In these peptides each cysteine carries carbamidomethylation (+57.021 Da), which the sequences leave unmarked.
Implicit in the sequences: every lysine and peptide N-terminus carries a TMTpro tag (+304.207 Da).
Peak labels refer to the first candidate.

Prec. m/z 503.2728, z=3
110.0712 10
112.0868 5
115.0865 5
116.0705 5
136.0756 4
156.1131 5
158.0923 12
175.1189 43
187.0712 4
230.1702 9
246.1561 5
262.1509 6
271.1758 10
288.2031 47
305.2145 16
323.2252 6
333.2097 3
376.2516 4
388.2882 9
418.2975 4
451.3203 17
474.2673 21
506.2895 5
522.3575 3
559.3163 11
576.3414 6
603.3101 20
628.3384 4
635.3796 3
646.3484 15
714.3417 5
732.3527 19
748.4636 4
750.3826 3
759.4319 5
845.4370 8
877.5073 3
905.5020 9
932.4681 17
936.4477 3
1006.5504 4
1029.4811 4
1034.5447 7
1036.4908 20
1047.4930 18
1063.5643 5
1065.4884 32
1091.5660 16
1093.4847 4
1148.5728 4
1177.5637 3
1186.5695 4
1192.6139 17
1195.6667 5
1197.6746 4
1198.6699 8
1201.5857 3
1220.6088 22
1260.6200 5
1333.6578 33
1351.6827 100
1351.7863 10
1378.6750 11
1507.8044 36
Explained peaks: 175.1189 is y1; 288.2031 is y2; 474.2673 is y4; 603.3101 is y5; 732.3527 is y6; 845.4370 is y7; 932.4681 is y8; 1047.4930 is y9; 576.3414 is b2; 905.5020 is b5; 1034.5447 is b6; 1091.5660 is b7; 1220.6088 is b8; 158.0923 is y1-NH3; 271.1758 is y2-NH3; 714.3417 is y6-H2O; 1029.4811 is y9-H2O; 559.3163 is b2-NH3; 646.3484 is b3-NH3; 759.4319 is b4-NH3; 635.3796 is a3; 877.5073 is a5; 1006.5504 is a6; 1063.5643 is a7; 1192.6139 is a8; 1507.8044 is prec; 187.0712 is internal EG; 112.0868 is imm(R-NH3); 305.2145 is whole tag
First choice: RDSLEEGELR
Certainty: confident
Modified residues: only the fixed ones
Calculated mass: 1506.7963 Da
Protein match: Cyclin-dependent kinase 11B (Cdk11b, P24788)
Organism: Mus musculus
Measured neutral mass: 1506.797 Da
Order taken from the database: none

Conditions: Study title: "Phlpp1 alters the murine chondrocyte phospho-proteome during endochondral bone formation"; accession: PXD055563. Sample source (organism): Mus musculus. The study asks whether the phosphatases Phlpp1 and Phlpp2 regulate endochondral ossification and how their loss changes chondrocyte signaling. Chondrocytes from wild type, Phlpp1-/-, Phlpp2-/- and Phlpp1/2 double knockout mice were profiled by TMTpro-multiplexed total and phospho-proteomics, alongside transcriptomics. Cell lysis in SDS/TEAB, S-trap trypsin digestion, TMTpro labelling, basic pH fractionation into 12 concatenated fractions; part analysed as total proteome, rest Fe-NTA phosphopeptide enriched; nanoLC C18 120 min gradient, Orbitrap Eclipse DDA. Sample conditions: material: chondrocytes; extract: total protein (unenriched); fraction: 07. Peptides were generated by digestion with trypsin.